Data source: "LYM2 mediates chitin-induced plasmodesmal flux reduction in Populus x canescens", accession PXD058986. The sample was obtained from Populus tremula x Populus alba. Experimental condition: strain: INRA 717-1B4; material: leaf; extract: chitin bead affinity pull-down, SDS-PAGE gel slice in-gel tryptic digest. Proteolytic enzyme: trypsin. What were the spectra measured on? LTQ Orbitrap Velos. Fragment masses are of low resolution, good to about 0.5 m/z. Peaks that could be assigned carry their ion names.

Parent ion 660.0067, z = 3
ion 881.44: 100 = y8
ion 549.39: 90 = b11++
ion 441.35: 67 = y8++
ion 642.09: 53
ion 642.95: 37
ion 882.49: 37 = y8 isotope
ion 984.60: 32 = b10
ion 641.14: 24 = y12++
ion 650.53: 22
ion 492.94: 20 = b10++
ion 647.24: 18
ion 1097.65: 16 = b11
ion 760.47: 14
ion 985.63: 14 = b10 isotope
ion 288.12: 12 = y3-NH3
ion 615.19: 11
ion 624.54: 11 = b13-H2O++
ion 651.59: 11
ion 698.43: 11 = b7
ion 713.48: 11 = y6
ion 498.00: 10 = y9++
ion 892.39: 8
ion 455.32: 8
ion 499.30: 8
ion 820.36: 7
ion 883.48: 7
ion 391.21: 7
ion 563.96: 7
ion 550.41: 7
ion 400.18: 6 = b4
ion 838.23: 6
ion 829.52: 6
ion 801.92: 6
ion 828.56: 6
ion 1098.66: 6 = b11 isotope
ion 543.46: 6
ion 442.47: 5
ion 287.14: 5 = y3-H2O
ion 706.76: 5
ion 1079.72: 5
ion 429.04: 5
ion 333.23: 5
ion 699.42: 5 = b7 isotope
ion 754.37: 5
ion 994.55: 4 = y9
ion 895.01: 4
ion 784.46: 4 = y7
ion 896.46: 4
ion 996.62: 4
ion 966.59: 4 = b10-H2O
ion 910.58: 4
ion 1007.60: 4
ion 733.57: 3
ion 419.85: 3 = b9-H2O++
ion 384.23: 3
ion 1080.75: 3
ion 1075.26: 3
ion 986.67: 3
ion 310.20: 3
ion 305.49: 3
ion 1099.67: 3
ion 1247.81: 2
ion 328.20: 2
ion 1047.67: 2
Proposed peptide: LASQNALSAQLPAFC[+71.0371]SSAK (35%)
Measured neutral mass: 1976.998 Da